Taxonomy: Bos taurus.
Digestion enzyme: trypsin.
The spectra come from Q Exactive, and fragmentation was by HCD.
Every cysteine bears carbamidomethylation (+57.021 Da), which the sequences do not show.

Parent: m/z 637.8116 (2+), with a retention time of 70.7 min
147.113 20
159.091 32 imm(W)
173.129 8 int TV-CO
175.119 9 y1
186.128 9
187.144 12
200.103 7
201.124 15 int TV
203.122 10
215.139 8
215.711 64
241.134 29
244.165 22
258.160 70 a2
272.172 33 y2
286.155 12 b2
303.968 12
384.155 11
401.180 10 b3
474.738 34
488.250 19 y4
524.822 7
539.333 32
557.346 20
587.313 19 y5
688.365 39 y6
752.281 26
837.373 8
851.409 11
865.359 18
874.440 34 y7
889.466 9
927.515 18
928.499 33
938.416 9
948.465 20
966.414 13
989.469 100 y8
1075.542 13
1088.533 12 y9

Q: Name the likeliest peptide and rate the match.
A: WVDWTVSEPR (99%)